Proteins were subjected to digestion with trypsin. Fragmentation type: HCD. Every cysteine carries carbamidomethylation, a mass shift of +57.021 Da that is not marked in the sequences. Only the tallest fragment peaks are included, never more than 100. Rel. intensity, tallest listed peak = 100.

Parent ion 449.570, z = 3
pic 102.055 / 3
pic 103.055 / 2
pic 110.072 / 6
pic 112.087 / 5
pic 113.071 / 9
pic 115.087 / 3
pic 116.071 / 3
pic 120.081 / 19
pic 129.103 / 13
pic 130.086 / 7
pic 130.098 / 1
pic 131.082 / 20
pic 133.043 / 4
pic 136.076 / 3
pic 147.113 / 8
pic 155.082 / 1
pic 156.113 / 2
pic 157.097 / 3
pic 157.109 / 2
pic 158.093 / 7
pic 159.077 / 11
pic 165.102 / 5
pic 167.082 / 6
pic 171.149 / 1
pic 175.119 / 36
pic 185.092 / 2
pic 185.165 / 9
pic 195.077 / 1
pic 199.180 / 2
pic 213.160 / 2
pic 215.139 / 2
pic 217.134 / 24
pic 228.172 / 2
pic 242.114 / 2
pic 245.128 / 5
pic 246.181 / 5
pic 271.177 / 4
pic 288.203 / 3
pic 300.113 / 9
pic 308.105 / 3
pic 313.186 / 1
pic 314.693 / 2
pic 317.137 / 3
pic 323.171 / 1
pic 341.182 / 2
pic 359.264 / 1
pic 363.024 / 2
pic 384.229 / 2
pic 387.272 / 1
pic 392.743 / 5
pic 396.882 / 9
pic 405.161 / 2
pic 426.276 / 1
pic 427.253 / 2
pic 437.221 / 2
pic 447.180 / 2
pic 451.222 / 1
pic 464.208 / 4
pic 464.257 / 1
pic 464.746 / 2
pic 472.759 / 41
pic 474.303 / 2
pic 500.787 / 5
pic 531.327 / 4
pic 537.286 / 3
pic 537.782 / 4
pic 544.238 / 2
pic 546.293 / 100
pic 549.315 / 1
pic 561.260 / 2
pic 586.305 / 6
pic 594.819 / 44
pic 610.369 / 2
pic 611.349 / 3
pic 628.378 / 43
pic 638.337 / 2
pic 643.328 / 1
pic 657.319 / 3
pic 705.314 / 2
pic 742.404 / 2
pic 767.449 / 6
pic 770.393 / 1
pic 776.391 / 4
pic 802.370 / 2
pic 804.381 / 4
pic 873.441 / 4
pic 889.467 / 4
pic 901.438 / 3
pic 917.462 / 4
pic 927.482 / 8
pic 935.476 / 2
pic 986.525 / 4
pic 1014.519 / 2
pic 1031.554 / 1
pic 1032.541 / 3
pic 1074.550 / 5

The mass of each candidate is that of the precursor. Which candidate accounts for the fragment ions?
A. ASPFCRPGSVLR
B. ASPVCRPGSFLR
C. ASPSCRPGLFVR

ASPFCRPGSVLR (A). For the b and y ions, the match counts are 13 for A, 6 for B and 5 for C.

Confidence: very high, 99%
Fragment assignments:
imm. R-NH3: 112.087
imm. F: 120.081
a2+: 131.082
imm. C(cam): 133.043
PG internal: 155.082
SP-CO internal: 157.097
y1-H2O+: 157.109
y1-NH3+: 158.093
b2+: 159.077
SP-H2O internal: 167.082
y1+: 175.119
SP internal: 185.092
VL-CO internal: 185.165
VL internal: 213.160
PF-CO internal: 217.134
PGS internal: 242.114
PF internal: 245.128
y2-NH3+: 271.177
y2+: 288.203
FC internal: 308.105
y6++: 314.693
CR internal: 317.137
PGSV internal: 341.182
y7-NH3++: 384.229
y3+: 387.272
y7++: 392.743
y10+++: 396.882
PFC internal: 405.161
FCR internal: 464.208
y8++: 472.759
y4+: 474.303
y5+: 531.327
y9-H2O++: 537.286
y9-NH3++: 537.782
y9++: 546.293
PFCR internal: 561.260
y10-NH3++: 586.305
y10++: 594.819
y6-H2O+: 610.369
y6-NH3+: 611.349
y6+: 628.378
y11++: 638.337
y7-NH3+: 767.449
y8-NH3+: 927.482
y9-NH3+: 1074.550